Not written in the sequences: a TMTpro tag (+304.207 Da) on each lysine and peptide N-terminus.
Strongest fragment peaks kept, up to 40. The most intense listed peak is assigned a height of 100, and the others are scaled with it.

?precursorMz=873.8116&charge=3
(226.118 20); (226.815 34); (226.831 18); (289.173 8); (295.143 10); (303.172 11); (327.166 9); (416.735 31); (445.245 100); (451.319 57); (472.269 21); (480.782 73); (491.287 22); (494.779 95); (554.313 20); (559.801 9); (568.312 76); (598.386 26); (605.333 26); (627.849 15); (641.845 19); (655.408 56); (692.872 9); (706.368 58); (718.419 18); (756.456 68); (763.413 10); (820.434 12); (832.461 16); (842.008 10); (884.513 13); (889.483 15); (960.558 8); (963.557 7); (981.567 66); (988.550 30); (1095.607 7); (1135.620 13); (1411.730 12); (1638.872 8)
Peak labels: y1 (451.319); y2 (598.386); y3 (655.408); y4 (756.456); y5 (884.513); y6 (981.567); y6^2 (491.287); y7 (1095.607); b2 (605.333); b2^2 (303.172); b3 (718.419); b4 (832.461); b4^2 (416.735); b5 (889.483); b5^2 (445.245); b6 (988.550); b6^2 (494.779); b7 (1135.620); b7^2 (568.312); b8^2 (641.845); b9 (1411.730); b9^2 (706.368); y6-18 (963.557); b7-17^2 (559.801); a6 (960.558); int. PQ (226.118); int. FF (295.143); int. PQT (327.166)
Possible sequences:
  YHLNGVFFELNPQTGFK (near certain)
Modifications: only the fixed ones
Chemical formula: C112[13C]14H185N25[15N]4O31
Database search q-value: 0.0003
Source protein: Beta sliding clamp (dnaN, Q6MRS0)
Protein's organism: Bdellovibrio bacteriovorus
Residues the ladder does not order: Y1-H2

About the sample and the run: Sampled organism(s): Bdellovibrio bacteriovorus HD100. Sample conditions: strain: HD100 and K-12 MG1655; material: cell pellet; genotype: wild type; medium: Ca/HEPES buffer. Cleavage enzyme: trypsin. Data acquired on Orbitrap Fusion Lumos.